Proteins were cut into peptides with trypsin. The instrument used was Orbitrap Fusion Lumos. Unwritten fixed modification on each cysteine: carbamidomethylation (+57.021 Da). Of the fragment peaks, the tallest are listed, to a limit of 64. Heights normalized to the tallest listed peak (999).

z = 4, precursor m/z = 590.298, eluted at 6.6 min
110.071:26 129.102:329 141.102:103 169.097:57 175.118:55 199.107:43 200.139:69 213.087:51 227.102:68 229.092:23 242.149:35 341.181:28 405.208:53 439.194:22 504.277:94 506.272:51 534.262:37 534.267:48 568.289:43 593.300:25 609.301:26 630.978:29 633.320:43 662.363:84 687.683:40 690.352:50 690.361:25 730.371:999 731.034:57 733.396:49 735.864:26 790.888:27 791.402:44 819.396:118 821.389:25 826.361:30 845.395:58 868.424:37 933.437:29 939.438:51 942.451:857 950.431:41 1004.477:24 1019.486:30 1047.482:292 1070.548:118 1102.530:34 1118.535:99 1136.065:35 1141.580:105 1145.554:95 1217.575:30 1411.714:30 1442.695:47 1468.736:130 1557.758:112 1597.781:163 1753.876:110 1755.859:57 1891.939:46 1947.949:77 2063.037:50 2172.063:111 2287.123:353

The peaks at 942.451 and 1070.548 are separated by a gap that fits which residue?
The gap amounts to 128.097; the matching residue is lysine (K) at residue mass 128.095.

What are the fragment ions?
175.118 is y1 +R, 405.208 is y3 +TE, 504.277 is y4 +V, 633.320 is y5 +E, 730.371 is y6 +P, 845.395 is y7 +D, 942.451 is y8 +P, 1070.548 is y9 +K, 1141.580 is y10 +A, 1411.714 is y13 +GNV, 1468.736 is y14 +G, 1597.781 is y15 +E, 1753.876 is y17 +GV, 630.978 is y18^3 +H, 1947.949 is y19 +G, 687.683 is y20^3 +L, 2287.123 is y22 +PE, 169.097 is b2 +AP, 1004.477 is b11, 609.301 is b13^2 +NV, 868.424 is y17-18^2, 2172.063 is y21-18, 141.102 is a2, 199.107 is int PE-28, 200.139 is int AK, 213.087 is int PD, 227.102 is int PE, 229.092 is int GGN, 341.181 is int KPD, 534.267 is int PELGH, 110.071 is imm. H

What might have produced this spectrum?
APELGHGVEGGNVAKPDPEVTER
Estimated probability: 99%
Runners-up: nothing close